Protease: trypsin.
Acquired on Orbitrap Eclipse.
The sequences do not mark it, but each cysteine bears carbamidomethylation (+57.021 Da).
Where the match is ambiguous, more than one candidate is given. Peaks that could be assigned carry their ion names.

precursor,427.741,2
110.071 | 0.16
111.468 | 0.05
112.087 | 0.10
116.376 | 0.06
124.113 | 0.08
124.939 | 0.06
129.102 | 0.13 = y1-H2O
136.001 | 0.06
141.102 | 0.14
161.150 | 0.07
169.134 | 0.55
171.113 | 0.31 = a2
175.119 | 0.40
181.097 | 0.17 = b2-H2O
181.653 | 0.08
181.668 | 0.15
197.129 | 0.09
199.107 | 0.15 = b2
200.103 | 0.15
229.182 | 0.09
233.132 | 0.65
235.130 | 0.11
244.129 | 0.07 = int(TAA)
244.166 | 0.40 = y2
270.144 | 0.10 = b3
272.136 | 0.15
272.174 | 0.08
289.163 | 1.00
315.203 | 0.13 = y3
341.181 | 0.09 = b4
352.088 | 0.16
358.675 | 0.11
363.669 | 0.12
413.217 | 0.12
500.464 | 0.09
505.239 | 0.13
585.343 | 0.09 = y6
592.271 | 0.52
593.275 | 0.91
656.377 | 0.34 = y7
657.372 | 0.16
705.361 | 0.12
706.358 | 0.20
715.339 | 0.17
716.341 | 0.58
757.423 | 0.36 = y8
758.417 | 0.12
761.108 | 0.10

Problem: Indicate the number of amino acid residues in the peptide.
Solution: Residues: 9.

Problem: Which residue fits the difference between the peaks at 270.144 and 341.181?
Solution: A difference of 71.037 is observed; it matches alanine (A), residue mass 71.037.

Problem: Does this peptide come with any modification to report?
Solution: Negative.

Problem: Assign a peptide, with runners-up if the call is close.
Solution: PTAAAQAPK (very strong, 99%)